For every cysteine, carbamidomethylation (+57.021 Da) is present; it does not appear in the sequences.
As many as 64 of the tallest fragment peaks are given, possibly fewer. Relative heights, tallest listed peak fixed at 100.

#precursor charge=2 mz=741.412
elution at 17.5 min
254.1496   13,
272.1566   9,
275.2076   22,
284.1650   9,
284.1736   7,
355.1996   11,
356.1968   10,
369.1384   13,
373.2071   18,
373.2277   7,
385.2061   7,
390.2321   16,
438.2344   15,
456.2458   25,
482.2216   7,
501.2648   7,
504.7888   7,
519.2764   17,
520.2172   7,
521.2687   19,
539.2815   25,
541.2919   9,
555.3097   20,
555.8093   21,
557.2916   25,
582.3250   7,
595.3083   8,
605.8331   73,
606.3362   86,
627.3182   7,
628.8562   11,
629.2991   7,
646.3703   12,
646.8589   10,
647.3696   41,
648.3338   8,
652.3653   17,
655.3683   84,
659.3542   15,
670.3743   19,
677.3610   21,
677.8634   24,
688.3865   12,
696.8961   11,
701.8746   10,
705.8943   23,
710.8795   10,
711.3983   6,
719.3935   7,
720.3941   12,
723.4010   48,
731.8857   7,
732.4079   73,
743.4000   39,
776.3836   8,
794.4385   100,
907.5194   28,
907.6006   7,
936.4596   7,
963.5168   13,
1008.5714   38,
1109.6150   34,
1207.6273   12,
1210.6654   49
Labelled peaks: 254.15 b3-18; 272.16 b3; 275.21 y2; 355.20 b4-18; 373.21 b4; 390.23 y3; 456.25 b5-18; 501.26 y4-18; 504.79 y8^2; 519.28 y4; 555.31 y9^2; 555.81 y9^2+i; 557.29 b6-18; 595.31 b11-18^2; 605.83 y10^2; 606.34 y10^2+i; 646.37 y11-18^2; 646.86 y11-17^2; 647.37 y5; 655.37 y11^2; 659.35 b12-18^2; 670.37 b7-18; 688.39 b7; 696.90 y12-18^2; 705.89 y12^2; 732.41 prec-18^2; 794.44 y6; 907.52 y7; 1008.57 y8; 1109.62 y9; 1207.63 b11; 1210.67 y10
Top hit: ATVTTTIFKEDKK
Confidence: 99%
Modifications: none
Formula: C66H112N16O22
Share of listed intensity explained: 70%
Bond coverage: 11 of 12
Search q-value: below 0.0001

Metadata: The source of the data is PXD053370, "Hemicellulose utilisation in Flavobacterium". The sample was sourced from Flavobacterium sp. F52. Cultures harvested at mid-late growth, lysed by boiling in LDS buffer, single SDS-PAGE gel band excised, reduced/alkylated, trypsin digested; nanoLC-ESI-MS/MS on Orbitrap Fusion, 60 min gradient, 25 cm column; MaxQuant LFQ. Sample details: strain: DSM2064 (UW101); material: whole cells; medium: minimal A medium with xyloglucan. Protease used: trypsin. Data were collected on Orbitrap Fusion.